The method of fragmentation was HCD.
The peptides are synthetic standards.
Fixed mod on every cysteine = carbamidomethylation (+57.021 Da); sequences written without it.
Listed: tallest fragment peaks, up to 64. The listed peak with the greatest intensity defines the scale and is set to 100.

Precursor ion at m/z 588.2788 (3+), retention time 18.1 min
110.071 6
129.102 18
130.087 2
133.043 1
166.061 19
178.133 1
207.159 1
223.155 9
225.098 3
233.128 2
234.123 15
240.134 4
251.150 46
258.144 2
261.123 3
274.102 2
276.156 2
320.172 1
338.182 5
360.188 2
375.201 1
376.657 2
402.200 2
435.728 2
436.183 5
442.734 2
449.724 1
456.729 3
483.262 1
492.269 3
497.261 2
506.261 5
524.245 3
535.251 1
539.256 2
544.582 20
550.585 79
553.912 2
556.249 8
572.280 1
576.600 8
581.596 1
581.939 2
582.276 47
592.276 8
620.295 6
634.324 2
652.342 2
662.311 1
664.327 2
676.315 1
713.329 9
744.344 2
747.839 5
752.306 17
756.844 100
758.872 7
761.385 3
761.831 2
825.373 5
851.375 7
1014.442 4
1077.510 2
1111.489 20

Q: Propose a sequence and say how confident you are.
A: IHSGEKPYVCGVCEK
Confidence: firm, 99%

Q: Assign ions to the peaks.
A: 756.84 = y13++; 550.59 = y14+++; 582.28 = prec-H2O+++; 251.15 = b2+; 1111.49 = y9+; 129.10 = y1-H2O+; 752.31 = y6+; 713.33 = y12++; 223.16 = a2+; 556.25 = y9++; 592.28 = y5+; 851.38 = y7+; 110.07 = Imm-H; 620.30 = y10++; 506.26 = b9++; 825.37 = y14++; 747.84 = y13-H2O++; 436.18 = y3+; 338.18 = b3+; 1014.44 = y8+; 261.12 = int(PY); 225.10 = int(HS); 524.25 = b5+; 456.73 = b8++; 258.14 = y2-H2O+; 376.66 = y6++; 233.13 = int(PY-CO); 652.34 = b6+; 276.16 = y2+; 274.10 = int(SGE); 664.33 = b12++; 497.26 = b9-H2O++; 634.32 = b6-H2O+; 402.20 = int(SGEK); 130.09 = y1-NH3+; 744.34 = b13++; 676.32 = int(PYVCGV); 535.25 = y4+; 375.20 = b7++; 133.04 = Imm-C(cam); 320.17 = b3-H2O+